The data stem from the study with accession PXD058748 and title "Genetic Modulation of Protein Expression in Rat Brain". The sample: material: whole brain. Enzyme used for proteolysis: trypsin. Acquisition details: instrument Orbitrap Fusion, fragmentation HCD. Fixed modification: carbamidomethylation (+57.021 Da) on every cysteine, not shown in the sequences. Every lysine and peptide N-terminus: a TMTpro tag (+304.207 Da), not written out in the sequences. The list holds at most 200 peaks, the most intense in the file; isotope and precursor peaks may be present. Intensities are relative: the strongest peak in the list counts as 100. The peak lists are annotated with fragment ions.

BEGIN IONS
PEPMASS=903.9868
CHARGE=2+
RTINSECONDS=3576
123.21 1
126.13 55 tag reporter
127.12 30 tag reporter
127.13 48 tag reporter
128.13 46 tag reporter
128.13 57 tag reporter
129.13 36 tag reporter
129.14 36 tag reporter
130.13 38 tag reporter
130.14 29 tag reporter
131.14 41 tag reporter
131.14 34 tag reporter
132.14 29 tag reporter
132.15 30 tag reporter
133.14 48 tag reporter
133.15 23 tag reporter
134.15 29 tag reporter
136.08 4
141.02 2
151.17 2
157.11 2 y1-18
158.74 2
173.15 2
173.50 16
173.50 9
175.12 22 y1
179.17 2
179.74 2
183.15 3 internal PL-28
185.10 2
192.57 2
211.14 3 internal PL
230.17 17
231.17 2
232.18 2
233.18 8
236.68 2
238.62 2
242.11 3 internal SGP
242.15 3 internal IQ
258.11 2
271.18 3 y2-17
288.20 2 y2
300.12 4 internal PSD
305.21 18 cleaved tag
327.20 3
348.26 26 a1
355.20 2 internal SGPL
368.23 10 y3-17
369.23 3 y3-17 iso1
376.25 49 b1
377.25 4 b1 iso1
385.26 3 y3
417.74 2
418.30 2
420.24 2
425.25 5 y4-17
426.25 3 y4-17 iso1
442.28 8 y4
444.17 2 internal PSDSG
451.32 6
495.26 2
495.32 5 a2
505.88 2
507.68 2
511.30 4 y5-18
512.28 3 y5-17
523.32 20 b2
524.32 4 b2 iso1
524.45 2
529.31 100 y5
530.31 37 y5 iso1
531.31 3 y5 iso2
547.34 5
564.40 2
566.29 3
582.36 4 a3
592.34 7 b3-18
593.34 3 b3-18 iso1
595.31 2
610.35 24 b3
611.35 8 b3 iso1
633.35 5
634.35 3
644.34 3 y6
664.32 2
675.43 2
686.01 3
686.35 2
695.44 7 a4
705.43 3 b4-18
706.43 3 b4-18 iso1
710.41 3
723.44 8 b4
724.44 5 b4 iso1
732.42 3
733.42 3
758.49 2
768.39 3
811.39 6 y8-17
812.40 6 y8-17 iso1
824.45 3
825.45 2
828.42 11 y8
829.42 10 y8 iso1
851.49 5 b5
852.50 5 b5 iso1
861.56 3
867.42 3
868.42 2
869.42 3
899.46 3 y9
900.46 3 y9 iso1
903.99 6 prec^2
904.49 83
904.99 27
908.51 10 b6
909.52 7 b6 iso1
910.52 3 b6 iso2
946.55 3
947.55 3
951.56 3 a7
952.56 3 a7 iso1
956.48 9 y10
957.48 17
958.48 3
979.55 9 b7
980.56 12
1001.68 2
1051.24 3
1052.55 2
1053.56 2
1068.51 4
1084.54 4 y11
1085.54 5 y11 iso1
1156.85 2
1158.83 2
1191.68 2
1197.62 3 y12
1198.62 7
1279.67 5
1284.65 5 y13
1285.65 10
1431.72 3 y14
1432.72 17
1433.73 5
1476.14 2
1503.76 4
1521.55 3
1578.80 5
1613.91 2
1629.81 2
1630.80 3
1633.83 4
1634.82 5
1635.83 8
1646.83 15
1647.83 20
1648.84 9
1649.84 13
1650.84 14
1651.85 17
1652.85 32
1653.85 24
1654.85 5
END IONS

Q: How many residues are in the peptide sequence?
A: 15 residues.

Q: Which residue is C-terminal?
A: R, that is, arginine.

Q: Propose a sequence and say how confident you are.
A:
1. AFSIQGAPSDSGPLR, probability 99%

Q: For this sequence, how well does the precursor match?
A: The error is -0.3 ppm relative to the theoretical m/z of 903.9871.

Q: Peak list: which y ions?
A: y1, y2, y3, y4, y5, y6, y8, y9, y10, y11, y12, y13 and y14.